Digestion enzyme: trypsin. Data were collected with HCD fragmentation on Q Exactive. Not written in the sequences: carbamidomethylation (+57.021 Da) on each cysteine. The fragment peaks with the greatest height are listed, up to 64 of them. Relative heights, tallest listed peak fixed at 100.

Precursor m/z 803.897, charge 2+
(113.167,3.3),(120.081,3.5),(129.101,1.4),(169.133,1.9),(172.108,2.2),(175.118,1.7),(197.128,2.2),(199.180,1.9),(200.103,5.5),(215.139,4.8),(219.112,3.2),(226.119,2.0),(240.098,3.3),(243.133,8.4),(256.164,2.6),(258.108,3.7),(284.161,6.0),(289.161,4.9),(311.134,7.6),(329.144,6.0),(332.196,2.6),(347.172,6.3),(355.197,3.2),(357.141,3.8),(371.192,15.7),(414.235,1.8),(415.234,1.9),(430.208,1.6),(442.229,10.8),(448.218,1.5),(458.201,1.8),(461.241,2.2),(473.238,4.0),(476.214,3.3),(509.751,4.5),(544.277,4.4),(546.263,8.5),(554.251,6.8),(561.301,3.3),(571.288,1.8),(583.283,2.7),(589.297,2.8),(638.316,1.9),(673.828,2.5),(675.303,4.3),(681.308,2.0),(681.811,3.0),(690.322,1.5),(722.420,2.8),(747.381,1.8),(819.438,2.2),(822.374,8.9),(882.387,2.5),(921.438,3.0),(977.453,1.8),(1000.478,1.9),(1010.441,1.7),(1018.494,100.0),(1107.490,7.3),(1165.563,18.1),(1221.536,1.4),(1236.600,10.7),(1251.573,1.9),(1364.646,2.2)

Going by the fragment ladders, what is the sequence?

The precursor, m/z 803.897 with charge state 2+, has neutral mass 1605.779 Da.

The y ions, taken from the C-terminus, build up from water plus a proton (19.018):
y1 175.118: +156.100 = R
y 289.161: +114.043 = tentatively N, or G + G
y 546.263: +257.102 = tentatively A + W, or C(+57.02) + P, or E + Q, order unknown
y 675.303: +129.040 = E
y 822.374: +147.071 = F
y 921.438: +99.064 = V
y 1018.494: +97.056 = P
y 1165.563: +147.069 = F
y 1236.600: +71.037 = A
y 1364.646: +128.046 = Q
Gap from the last y ion to MH+: 242.14 = tentatively E + L/I, or K + N, order unknown

b series, N-terminal end first, starting from the mass of a proton (1.007):
b2 243.133: +242.126 = tentatively E + L/I, or K + N, order unknown
b3 371.192: +128.059 = Q
b4 442.229: +71.037 = A
b5 589.297: +147.068 = F

These singly charged ions give only part of the sequence: <242.126>QAFPVFE<257.102><114.043>R.

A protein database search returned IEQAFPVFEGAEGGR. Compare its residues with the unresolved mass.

242.126: IE, 242.127 by calculation
257.102: GAE, 257.101 by calculation
114.043: GG, 114.043 by calculation
The peptide's calculated mass is 1605.779 Da.

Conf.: almost certain
Ion assignments: [(120.081, "Imm-F"), (169.133, "internal PV-CO"), (172.108, "internal QA-CO"), (175.118, "y1"), (197.128, "internal PV"), (200.103, "internal QA"), (215.139, "a2"), (219.112, "internal AF"), (240.098, "internal EQ-H2O"), (243.133, "b2"), (258.108, "internal EQ"), (289.161, "y3"), (311.134, "internal EQA-H2O"), (329.144, "internal EQA"), (347.172, "internal QAF"), (371.192, "b3"), (414.235, "a4"), (415.234, "internal AFPV"), (442.229, "b4"), (473.238, "internal PVFE"), (476.214, "internal EQAF"), (509.751, "y10 2+"), (546.263, "y6"), (561.301, "a5"), (571.288, "b5-H2O"), (583.283, "y11 2+"), (589.297, "b5"), (673.828, "y13-H2O 2+"), (675.303, "y7"), (822.374, "y8"), (921.438, "y9"), (1000.478, "y10-H2O"), (1018.494, "y10"), (1165.563, "y11"), (1236.600, "y12"), (1364.646, "y13")]